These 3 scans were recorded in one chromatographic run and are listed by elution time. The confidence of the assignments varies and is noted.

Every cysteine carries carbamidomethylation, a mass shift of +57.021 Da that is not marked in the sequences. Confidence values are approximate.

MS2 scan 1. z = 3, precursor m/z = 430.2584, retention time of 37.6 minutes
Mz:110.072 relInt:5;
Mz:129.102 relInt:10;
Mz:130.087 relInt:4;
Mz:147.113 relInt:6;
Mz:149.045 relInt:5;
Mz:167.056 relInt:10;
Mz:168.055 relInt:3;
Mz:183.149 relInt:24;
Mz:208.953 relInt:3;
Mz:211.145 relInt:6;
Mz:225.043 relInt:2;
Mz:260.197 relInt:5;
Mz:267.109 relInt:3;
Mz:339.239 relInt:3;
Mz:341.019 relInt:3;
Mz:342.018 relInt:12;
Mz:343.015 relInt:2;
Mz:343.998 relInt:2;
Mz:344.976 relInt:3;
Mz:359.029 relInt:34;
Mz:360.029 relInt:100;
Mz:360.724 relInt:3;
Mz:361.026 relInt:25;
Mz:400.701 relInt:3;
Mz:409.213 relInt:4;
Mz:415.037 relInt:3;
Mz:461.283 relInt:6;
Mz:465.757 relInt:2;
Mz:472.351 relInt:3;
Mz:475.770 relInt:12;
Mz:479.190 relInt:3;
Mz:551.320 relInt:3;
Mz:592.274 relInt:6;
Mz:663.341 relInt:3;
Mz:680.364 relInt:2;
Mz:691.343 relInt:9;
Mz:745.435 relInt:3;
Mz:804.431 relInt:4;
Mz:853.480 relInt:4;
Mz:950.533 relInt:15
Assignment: ANFENKLIVLK
ID confidence: more likely than not
Explained peaks:
mz,ion
129.102,y1-H2O
130.087,y1-NH3
147.113,y1
260.197,y2
400.701,b7-NH3^2
409.213,b7^2
465.757,b8^2
472.351,y4

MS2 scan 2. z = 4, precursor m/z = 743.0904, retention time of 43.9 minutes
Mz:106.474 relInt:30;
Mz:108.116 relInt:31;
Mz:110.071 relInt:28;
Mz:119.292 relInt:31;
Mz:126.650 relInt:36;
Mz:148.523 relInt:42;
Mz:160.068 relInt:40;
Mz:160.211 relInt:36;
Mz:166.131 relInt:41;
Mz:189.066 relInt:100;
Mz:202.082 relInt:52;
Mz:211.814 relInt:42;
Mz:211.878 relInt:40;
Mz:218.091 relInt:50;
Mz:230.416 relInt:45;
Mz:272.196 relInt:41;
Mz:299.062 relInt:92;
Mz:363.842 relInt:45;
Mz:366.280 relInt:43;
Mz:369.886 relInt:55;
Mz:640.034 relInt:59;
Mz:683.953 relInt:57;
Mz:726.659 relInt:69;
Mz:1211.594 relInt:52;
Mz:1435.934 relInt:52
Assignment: not identified

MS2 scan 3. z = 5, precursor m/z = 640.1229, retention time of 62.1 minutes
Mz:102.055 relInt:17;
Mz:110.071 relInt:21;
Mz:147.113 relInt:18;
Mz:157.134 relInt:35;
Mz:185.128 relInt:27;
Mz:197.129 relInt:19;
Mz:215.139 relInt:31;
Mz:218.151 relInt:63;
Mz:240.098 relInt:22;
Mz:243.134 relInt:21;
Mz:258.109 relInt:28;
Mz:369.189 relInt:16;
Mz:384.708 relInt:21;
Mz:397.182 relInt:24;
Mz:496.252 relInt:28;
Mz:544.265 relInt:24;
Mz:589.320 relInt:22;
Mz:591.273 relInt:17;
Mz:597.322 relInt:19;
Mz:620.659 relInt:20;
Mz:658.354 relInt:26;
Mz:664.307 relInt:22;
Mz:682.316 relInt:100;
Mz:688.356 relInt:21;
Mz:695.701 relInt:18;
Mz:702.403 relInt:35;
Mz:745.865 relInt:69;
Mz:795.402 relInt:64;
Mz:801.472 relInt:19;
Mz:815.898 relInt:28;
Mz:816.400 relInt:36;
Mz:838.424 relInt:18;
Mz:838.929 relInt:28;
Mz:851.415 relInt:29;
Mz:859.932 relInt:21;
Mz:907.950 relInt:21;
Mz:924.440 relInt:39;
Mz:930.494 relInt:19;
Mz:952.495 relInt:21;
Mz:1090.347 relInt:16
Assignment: unknown

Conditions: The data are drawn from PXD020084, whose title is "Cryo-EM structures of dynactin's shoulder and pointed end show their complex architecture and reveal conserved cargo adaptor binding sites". The sample material stems from Homo sapiens. Structural study of the dynactin complex combining cryo-EM with crosslinking mass spectrometry to build models of the shoulder and pointed end. Purified dynactin was crosslinked with BS3, digested, and crosslinked peptides were enriched by strong cation exchange and size exclusion chromatography fractionation before LC-MS/MS; crosslinks support subunit assignment. Peptides were produced with trypsin as the protease. Spectrometer: Orbitrap Fusion Lumos.